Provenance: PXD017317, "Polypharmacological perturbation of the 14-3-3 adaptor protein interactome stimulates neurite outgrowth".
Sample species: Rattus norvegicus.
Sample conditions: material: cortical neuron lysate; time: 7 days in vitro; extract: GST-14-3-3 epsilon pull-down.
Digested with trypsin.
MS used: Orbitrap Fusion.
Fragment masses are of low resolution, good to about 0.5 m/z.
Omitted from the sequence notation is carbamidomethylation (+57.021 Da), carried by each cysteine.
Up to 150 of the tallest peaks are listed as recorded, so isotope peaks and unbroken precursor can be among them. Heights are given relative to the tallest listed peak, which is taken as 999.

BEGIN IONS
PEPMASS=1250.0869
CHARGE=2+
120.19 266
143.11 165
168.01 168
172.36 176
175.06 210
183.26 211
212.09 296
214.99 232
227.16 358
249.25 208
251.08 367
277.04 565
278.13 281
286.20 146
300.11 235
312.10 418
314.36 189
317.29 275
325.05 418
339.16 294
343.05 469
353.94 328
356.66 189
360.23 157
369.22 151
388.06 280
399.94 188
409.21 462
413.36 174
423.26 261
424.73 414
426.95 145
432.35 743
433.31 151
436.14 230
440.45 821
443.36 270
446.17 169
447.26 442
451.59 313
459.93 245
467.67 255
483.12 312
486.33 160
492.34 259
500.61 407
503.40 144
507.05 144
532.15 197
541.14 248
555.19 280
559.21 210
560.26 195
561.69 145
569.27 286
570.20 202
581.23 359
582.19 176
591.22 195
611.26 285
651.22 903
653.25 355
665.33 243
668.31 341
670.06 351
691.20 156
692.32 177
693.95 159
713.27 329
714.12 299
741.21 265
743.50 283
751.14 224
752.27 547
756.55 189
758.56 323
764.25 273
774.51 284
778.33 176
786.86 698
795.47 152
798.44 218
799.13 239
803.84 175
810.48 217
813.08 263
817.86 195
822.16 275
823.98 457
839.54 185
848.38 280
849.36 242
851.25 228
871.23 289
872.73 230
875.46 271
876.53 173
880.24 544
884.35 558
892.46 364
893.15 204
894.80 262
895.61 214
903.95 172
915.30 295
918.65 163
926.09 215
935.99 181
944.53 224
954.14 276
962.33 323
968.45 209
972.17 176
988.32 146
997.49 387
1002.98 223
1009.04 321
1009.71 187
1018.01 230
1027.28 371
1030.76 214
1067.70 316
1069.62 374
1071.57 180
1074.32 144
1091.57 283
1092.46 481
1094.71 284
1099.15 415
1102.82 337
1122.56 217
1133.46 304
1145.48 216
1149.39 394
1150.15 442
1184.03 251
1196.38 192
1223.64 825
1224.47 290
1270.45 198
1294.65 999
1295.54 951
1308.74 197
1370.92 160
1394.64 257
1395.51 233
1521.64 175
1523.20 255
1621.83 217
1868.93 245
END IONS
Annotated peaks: 175.06 y1 +R, 432.35 y3 +KE, 848.38 y7, 1223.64 y10 +MED, 1294.65 y11 +A, 810.48 y14²⁺ +VLL, 1094.71 y19²⁺, 183.26 b2 +[-17.0265]-QA, 312.10 b3 +E, 409.21 b4 +P, 751.14 b7 +LND, 880.24 b8 +E, 286.20 y2-H2O, 962.33 b9-NH3, 1092.46 y9 or b10, 433.31 y3 isotope, 1224.47 y10 isotope, 1295.54 y11 isotope
Best match: [-17.0265]-QAEPLNDEVLLAMEDMGLDKER (90%)
Modified residues: cyclisation to pyroglutamate on the N-terminus
Elemental formula: C105H171N27O39S2
Calculated mass: 2498.1669 Da
Precursor error: -3.1 ppm
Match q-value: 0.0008
Species: Rattus norvegicus
Stretches of unproven order: Q1-A2, L5-D7, V9-L11, M13-D15, M16-D19, K20-E21